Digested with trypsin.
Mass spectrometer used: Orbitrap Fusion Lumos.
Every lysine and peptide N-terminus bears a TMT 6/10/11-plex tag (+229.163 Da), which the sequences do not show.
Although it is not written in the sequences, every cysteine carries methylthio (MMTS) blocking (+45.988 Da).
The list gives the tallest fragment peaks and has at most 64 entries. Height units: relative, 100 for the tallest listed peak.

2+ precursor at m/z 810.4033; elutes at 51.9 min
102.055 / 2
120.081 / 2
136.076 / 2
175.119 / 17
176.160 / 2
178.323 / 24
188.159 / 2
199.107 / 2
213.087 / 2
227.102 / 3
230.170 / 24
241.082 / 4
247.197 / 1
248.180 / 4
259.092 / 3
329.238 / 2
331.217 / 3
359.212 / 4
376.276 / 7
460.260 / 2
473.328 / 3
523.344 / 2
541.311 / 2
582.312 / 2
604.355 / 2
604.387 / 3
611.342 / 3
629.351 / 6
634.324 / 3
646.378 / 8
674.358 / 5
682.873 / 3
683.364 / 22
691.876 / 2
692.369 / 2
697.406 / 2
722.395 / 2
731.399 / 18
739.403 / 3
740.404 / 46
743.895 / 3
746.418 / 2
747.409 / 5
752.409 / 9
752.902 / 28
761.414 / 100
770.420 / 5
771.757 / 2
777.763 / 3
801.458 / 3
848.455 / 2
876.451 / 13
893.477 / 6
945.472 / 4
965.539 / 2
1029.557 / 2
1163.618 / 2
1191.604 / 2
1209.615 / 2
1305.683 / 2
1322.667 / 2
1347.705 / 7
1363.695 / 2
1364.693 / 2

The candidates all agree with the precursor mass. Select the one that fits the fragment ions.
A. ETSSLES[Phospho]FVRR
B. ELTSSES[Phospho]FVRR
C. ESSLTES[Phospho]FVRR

It's A: ETSSLES[Phospho]FVRR.

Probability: 0.99
Matched peaks: 761.41 precursor-H3PO4++, 230.17 tag ion, 175.12 y1, 876.45 b6, 646.38 y5-H3PO4, 1347.71 b10-H3PO4, 674.36 b10-H3PO4++, 747.41 b5, 359.21 b1, 945.47 b7-H3PO4, 331.22 y2, 634.32 b4, 1163.62 y10-H3PO4, 460.26 b2, 1191.60 b9-H3PO4, 102.06 imm. E, 582.31 y10-H3PO4++, 848.46 a6, 120.08 imm. F